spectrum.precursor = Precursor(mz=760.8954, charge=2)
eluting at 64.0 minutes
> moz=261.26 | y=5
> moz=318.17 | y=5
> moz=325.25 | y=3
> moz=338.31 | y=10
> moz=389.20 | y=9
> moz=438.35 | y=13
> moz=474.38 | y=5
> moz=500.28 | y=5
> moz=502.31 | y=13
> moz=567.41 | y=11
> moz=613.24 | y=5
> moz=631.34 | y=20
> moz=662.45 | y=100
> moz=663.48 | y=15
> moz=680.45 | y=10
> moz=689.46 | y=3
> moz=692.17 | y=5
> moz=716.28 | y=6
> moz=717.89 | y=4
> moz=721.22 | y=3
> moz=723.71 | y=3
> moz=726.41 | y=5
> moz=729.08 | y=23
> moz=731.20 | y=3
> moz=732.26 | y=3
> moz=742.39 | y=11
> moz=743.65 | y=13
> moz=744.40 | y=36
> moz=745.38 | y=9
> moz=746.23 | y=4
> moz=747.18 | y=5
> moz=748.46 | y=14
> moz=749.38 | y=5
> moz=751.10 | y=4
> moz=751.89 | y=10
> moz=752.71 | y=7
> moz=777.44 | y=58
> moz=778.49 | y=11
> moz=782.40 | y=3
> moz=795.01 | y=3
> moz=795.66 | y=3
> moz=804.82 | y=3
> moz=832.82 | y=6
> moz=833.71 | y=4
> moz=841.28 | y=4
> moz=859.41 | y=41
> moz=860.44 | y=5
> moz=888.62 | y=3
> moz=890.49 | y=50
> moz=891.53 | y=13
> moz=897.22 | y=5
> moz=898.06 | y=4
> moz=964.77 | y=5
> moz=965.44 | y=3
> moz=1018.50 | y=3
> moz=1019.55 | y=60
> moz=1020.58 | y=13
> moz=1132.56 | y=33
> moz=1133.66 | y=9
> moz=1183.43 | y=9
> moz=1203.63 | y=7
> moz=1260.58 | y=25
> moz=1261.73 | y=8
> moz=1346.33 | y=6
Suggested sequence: M(ox)IGALELDPNLYR (0.99)
Modifications: oxidation on M1
Matched intensity: 72%
Backbone bonds with an ion: 8 of 12
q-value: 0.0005
From protein: Myosin heavy chain, non-muscle (CGI_10008717, K1QXX7)
Observed mass: 1519.776 Da
Order not shown by the fragments: M1-I2, P9-L11, Y12-R13
Ions assigned:
> moz=261.26 | y=5 | ann=b2
> moz=318.17 | y=5 | ann=b3
> moz=325.25 | y=3 | ann=?
> moz=338.31 | y=10 | ann=y2
> moz=389.20 | y=9 | ann=b4
> moz=438.35 | y=13 | ann=?
> moz=474.38 | y=5 | ann=a5
> moz=500.28 | y=5 | ann=?
> moz=502.31 | y=13 | ann=b5
> moz=567.41 | y=11 | ann=?
> moz=613.24 | y=5 | ann=b6-18
> moz=631.34 | y=20 | ann=b6
> moz=662.45 | y=100 | ann=y5
> moz=663.48 | y=15 | ann=y5 13C
> moz=680.45 | y=10 | ann=?
> moz=689.46 | y=3 | ann=?
> moz=692.17 | y=5 | ann=?
> moz=716.28 | y=6 | ann=?
> moz=717.89 | y=4 | ann=?
> moz=721.22 | y=3 | ann=?
> moz=723.71 | y=3 | ann=?
> moz=726.41 | y=5 | ann=b7-18
> moz=729.08 | y=23 | ann=?
> moz=731.20 | y=3 | ann=?
> moz=732.26 | y=3 | ann=?
> moz=742.39 | y=11 | ann=?
> moz=743.65 | y=13 | ann=?
> moz=744.40 | y=36 | ann=b7
> moz=745.38 | y=9 | ann=b7 13C
> moz=746.23 | y=4 | ann=?
> moz=747.18 | y=5 | ann=?
> moz=748.46 | y=14 | ann=?
> moz=749.38 | y=5 | ann=?
> moz=751.10 | y=4 | ann=?
> moz=751.89 | y=10 | ann=precursor-18(2+)
> moz=752.71 | y=7 | ann=?
> moz=777.44 | y=58 | ann=y6
> moz=778.49 | y=11 | ann=y6 13C
> moz=782.40 | y=3 | ann=?
> moz=795.01 | y=3 | ann=?
> moz=795.66 | y=3 | ann=?
> moz=804.82 | y=3 | ann=?
> moz=832.82 | y=6 | ann=?
> moz=833.71 | y=4 | ann=?
> moz=841.28 | y=4 | ann=?
> moz=859.41 | y=41 | ann=b8
> moz=860.44 | y=5 | ann=b8 13C
> moz=888.62 | y=3 | ann=?
> moz=890.49 | y=50 | ann=y7
> moz=891.53 | y=13 | ann=y7 13C
> moz=897.22 | y=5 | ann=?
> moz=898.06 | y=4 | ann=?
> moz=964.77 | y=5 | ann=?
> moz=965.44 | y=3 | ann=?
> moz=1018.50 | y=3 | ann=?
> moz=1019.55 | y=60 | ann=y8
> moz=1020.58 | y=13 | ann=y8 13C
> moz=1132.56 | y=33 | ann=y9
> moz=1133.66 | y=9 | ann=y9 13C
> moz=1183.43 | y=9 | ann=?
> moz=1203.63 | y=7 | ann=y10
> moz=1260.58 | y=25 | ann=y11
> moz=1261.73 | y=8 | ann=y11 13C
> moz=1346.33 | y=6 | ann=?

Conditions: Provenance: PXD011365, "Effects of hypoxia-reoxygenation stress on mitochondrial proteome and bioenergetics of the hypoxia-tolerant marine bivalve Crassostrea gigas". The sample was prepared from Magallana gigas. Sample conditions: material: gill mitochondria. The digesting enzyme was trypsin. For these spectra the fragmentation method was CID. Expect fragment mass errors of up to 0.5 m/z.